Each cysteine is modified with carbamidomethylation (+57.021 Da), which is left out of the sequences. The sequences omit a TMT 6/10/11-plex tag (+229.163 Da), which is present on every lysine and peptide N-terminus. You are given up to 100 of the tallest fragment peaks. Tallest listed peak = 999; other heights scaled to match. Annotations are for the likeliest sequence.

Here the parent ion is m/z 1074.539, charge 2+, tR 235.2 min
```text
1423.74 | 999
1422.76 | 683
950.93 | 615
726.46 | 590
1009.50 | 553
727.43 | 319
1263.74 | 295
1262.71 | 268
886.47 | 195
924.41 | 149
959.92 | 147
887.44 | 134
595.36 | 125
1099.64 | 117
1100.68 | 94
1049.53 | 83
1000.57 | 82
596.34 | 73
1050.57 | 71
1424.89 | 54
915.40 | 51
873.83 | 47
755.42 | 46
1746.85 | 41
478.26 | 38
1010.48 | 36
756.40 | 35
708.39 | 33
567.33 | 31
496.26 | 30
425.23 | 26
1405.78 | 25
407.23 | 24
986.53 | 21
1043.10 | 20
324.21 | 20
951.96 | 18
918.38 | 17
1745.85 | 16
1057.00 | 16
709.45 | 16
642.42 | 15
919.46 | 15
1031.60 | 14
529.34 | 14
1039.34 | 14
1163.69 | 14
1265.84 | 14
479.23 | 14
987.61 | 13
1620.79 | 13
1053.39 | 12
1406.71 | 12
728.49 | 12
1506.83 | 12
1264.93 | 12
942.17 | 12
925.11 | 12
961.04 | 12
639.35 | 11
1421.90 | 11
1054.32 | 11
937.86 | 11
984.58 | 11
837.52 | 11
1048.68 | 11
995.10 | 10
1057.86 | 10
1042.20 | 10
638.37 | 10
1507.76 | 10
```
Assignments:
* 708.39 = y7-H2O
* 709.45 = y7-H2O 13C
* 726.46 = y7
* 727.43 = y7 13C
* 886.47 = y8
* 887.44 = y8 13C
* 986.53 = b7
* 987.61 = b7 13C
* 1049.53 = y9
* 1099.64 = b8
* 1100.68 = b8 13C
* 1262.71 = b9
* 1405.78 = b10-NH3
* 1406.71 = b10-NH3 13C
* 1422.76 = b10
* 1745.85 = b13
Possible identities:
* EGILNDDIYCPPETAVL | 99%
PTMs: only the fixed ones
Molecular formula: C92[13C]4H151N20[15N]O32S
Intensity explained: 40%
Bond coverage: 5 of 16
Protein match: Moesin (Msn, O35763)
Protein positions: 108-124
Cleavage: one end was not made by the enzyme
Order not fixed by the main ion series: E1-D7, P11-E13, T14-L17

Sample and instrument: The biological material was derived from Rattus norvegicus. Conditions of this sample: strain: Han Wistar (RjHan:WI); time: 12 weeks on diet; diet: CDAA and CSAA animals mixed in one TMT plex. Digestion enzyme: trypsin. The instrument in this experiment was Orbitrap Fusion Lumos; ions were fragmented by CID. Fragment tolerance: 0.5 m/z.